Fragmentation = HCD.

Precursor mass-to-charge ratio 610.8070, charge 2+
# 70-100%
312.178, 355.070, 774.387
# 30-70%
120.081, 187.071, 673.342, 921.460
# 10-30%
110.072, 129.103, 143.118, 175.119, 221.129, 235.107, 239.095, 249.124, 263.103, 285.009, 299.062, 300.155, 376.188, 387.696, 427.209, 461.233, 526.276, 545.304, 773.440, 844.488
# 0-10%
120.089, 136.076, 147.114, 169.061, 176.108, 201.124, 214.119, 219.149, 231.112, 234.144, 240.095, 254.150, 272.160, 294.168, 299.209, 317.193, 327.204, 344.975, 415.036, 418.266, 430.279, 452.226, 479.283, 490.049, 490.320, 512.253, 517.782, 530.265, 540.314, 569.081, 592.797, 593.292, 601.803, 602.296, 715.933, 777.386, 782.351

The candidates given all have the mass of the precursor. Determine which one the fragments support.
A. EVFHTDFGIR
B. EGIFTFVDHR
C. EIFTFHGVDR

Answer: B (EGIFTFVDHR). Matched b and y ions by option: 2 for A, 12 for B and 1 for C.

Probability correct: 0.99
What each peak is: 110.072 immonium H; 120.081 immonium F; 169.061 b2-H2O; 175.119 y1; 187.071 b2; 221.129 int(FT-CO); 231.112 int(FT-H2O); 249.124 int(FT); 272.160 a3; 294.168 y2-H2O; 300.155 b3; 312.178 y2; 387.696 y6^2; 427.209 y3; 452.226 y7-H2O^2; 461.233 y7^2; 517.782 y8^2; 526.276 y4; 530.265 b5-H2O; 601.803 precursor-H2O^2; 602.296 precursor-NH3^2; 673.342 y5; 774.387 y6; 921.460 y7